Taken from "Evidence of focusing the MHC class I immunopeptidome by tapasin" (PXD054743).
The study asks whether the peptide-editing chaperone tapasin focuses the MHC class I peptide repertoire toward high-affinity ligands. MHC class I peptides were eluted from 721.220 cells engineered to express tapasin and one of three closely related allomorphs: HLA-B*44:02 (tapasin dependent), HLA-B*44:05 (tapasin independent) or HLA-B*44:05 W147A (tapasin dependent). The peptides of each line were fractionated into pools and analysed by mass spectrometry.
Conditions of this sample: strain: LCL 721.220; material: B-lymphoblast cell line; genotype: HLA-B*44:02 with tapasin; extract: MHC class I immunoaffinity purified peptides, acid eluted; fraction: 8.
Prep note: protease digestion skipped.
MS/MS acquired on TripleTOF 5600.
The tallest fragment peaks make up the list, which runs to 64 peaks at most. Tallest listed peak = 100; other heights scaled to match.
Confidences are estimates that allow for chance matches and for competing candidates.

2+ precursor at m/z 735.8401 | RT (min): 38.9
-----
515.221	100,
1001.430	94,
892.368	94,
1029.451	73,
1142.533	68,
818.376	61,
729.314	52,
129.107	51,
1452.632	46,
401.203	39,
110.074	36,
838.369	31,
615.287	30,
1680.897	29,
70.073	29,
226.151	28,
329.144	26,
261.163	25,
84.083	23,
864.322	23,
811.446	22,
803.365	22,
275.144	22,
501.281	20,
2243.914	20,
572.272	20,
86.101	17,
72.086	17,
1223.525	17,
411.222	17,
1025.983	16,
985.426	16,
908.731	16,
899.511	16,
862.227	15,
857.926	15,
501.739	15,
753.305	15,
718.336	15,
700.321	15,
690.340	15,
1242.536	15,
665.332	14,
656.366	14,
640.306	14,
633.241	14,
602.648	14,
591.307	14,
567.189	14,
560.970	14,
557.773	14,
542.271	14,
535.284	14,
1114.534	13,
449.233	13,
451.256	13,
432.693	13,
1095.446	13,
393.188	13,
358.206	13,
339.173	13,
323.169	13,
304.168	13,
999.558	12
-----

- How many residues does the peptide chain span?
  Residues: 11.

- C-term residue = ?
  It is tyrosine (Y).

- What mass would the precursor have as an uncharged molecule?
  It is 1469.666 Da, since (m/z − 1.00728) × 2 gives that value.

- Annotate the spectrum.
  [(110.07, "immonium H"), (329.14, "y2"), (515.22, "b8 2+"), (700.32, "y10 2+"), (729.31, "b6"), (892.37, "b7"), (1029.45, "b8"), (1142.53, "b9")]

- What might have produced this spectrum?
  AEEERNYHIFY
P(correct): 90%
Lower-ranked matches: AEERENYHIFY - 5%
These differ by one swap of neighbours.

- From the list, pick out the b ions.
  b6, b7, b8 and b9.